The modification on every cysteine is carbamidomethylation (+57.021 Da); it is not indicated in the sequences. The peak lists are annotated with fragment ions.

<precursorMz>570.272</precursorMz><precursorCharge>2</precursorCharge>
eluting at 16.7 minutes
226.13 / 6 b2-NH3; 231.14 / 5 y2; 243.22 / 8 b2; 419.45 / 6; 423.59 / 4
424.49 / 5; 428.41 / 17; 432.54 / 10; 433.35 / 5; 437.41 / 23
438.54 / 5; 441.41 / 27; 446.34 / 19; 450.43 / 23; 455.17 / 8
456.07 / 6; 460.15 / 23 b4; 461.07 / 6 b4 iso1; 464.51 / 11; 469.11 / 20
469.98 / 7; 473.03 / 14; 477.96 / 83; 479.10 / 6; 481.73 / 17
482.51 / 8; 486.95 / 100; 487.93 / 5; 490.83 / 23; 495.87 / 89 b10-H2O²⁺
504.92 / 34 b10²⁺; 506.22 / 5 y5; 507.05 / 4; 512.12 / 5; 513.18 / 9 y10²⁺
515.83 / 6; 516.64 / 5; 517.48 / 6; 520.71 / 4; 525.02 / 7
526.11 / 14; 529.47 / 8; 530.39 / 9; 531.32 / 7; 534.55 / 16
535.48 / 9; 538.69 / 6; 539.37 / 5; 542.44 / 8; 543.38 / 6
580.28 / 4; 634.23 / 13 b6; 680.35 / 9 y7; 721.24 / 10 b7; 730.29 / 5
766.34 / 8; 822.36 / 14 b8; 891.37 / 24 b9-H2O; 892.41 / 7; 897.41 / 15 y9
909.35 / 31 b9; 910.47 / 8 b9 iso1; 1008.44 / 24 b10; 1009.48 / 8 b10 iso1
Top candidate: NKGCSSSTSVL
Assignment confidence: near certain
Formula: C44H78N14O19S
Protein: Thrombospondin-1 (THBS1, P07996)
Protein positions: 229-239
Precursor neutral mass: 1138.529 Da
Cleavage: one end was not made by the enzyme

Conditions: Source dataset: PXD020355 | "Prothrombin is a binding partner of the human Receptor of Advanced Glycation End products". Sample source (organism): Homo sapiens. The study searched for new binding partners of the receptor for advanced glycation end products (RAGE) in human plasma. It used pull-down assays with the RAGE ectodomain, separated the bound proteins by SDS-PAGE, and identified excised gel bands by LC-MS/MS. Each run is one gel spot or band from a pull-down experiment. The sample: material: plasma; extract: pull-down eluate, SDS-PAGE gel band, trypsin and chymotrypsin in-gel digest; fraction: gel spot 35. Digested with chymotrypsin. Instrument used: LTQ Orbitrap. Fragmentation used: CID. Low-resolution MS/MS; allow 0.5 m/z on fragment masses.